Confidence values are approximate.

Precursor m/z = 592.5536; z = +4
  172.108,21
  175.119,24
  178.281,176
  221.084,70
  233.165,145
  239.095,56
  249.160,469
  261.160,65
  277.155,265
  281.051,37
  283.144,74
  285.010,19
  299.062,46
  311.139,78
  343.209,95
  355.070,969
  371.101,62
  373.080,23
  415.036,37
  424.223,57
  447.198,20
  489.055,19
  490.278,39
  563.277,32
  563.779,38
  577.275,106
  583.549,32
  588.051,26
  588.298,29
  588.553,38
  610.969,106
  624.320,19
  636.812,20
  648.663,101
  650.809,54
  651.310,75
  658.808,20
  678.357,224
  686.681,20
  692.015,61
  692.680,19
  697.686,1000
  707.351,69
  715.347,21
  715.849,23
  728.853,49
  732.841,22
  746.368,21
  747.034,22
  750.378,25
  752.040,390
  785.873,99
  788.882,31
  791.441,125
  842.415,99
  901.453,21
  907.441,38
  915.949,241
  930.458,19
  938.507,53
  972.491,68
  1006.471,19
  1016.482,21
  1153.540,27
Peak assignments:
* 175.119 = y1
* 343.209 = y3
* 172.108 = y3²⁺
* 490.278 = y4
* 678.357 = y6
* 791.441 = y7
* 938.507 = y8
* 728.853 = y12²⁺
* 785.873 = y13²⁺
* 842.415 = y14²⁺
* 915.949 = y15²⁺
* 610.969 = y15³⁺
* 972.491 = y16²⁺
* 648.663 = y16³⁺
* 697.686 = y17³⁺
* 752.040 = y18³⁺
* 277.155 = b2
* 424.223 = b3
* 715.347 = b11²⁺
* 788.882 = b12²⁺
* 907.441 = y15-NH3²⁺
* 930.458 = b15-H2O²⁺
* 249.160 = a2
* 588.051 = precursor-H2O⁴⁺
* 588.298 = precursor-NH3⁴⁺
* 233.165 = int. FI-CO
* 261.160 = int. FI
* 283.144 = int. YF-CO
* 311.139 = int. YF
* 588.553 = precursor-NH3⁴⁺+i
* 715.849 = b11²⁺+i
Putative peptide: IYFIFLNHEDHFLSTFPAR
How sure: 99%
Calculated mass: 2366.1848 Da
Precursor mass error: +0.2 ppm
Intensity explained: 64%
Backbone bonds with an ion: 13 of 18
Source protein: Single-stranded-DNA-specific exonuclease RecJ (recJ, O32044)
Protein positions: 653-671
Protein's organism: Bacillus subtilis
Residues the ladder does not order: H8-H11, S14-T15, P17-A18

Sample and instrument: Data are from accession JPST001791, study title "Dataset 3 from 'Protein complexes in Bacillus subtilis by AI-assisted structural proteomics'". Species sampled: Bacillus subtilis subsp. subtilis str. 168. Conditions of this sample: strain: 168; material: cells, soluble proteome; treatment: in-cell crosslinking with DSSO; extract: crosslinked peptides enriched by cation exchange and size exclusion chromatography. Protease used: trypsin. Data were collected on Orbitrap Fusion Lumos.